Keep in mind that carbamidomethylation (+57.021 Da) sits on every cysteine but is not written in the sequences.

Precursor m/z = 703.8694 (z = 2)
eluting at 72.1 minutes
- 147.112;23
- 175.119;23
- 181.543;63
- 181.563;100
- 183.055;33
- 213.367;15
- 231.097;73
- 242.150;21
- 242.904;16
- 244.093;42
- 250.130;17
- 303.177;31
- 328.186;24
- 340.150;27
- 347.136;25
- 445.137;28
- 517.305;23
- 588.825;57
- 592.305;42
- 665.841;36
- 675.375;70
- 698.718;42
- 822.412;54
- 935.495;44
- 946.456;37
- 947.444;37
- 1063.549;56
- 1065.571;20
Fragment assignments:
y1 +R	175.119
y2 +Q	303.177
y4 +TL	517.305
y6 +GT	675.375
y7 +M(+15.99)	822.412
y8 +L	935.495
y10 +GA	1063.549
y11++ +L	588.825
b2 +TE	231.097
internal LQ	242.150
Shortlist:
1. TELGALM(+15.99)GTTLQR, 99%
Modified residues: oxidation on M7
Formula: C58H103N17O21S
Monoisotopic mass: 1405.7235 Da
Intensity explained: 42%
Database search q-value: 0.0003
From protein: Ubiquitin carboxyl-terminal hydrolase 4 (Usp4, P35123)
Taxon: Mus musculus
Precursor neutral mass: 1405.724 Da

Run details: Biological source: Mus musculus. Experimental condition: strain: immortalized bone-marrow-derived macrophages (iBMDM); material: cells; genotype: wild type; treatment: Pam3CSK4 priming then transfected Kdo2-lipid A (double stimulation); time: 6 h priming then 24 h transfection. Proteins were subjected to digestion with trypsin. The fragmentation method was HCD, and the measurements were made on LTQ Orbitrap Elite.